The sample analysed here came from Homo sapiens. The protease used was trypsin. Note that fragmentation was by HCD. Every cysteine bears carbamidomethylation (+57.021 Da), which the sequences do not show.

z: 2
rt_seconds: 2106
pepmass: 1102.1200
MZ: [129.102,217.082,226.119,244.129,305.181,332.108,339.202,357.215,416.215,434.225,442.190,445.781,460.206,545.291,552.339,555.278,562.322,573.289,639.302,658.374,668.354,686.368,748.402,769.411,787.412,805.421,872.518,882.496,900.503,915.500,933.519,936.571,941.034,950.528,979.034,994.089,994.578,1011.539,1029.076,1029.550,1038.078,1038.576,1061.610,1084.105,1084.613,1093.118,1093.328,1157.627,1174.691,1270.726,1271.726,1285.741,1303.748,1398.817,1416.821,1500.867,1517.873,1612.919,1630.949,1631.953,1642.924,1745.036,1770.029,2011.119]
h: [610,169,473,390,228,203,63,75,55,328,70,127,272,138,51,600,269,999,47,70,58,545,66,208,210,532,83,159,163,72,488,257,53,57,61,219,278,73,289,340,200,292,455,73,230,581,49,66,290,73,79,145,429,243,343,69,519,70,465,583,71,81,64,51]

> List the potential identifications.
SEDKILTIEIKKGWKEGTK
Estimated confidence: near certain, 99%
Next best: none in contention

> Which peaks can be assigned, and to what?
| m/z | ion |
|---|---|
| 305.181 | y3+ +GTK |
| 434.225 | y4+ +E |
| 562.322 | y5+ +K |
| 748.402 | y6+ +W |
| 805.421 | y7+ +G |
| 933.519 | y8+ +K |
| 1061.610 | y9+ +K |
| 1174.691 | y10+ +I |
| 1303.748 | y11+ +E |
| 1416.821 | y12+ +I |
| 1517.873 | y13+ +T |
| 1630.949 | y14+ +L |
| 872.518 | y15++ +I |
| 936.571 | y16++ +K |
| 994.089 | y17++ +D |
| 217.082 | b2+ +SE |
| 332.108 | b3+ +D |
| 460.206 | b4+ +K |
| 573.289 | b5+ +I |
| 686.368 | b6+ +L |
| 787.412 | b7+ +T |
| 900.503 | b8+ +I |
| 1029.550 | b9+ +E |
| 1270.726 | b11+ +IK |
| 1398.817 | b12+ +K |
| 1770.029 | b15+ +GWK |
| 1029.076 | b18++ +EGT |
| 129.102 | y1-H2O+ |
| 416.215 | y4-H2O+ |
| 545.291 | y5-NH3+ |
| 915.500 | y8-H2O+ |
| 1285.741 | y11-H2O+ |
| 1500.867 | y13-NH3+ |
| 1612.919 | y14-H2O+ |
| 442.190 | b4-H2O+ |
| 555.278 | b5-H2O+ |
| 668.354 | b6-H2O+ |
| 769.411 | b7-H2O+ |
| 882.496 | b8-H2O+ |
| 1011.539 | b9-H2O+ |
| 941.034 | b16-H2O++ |
| 658.374 | a6+ |
| 1093.118 | prec-H2O++ |
| 244.129 | internal-DK |
| 357.215 | internal-DKI |
| 1271.726 | b11+ isotope |
| 1631.953 | y14+ isotope |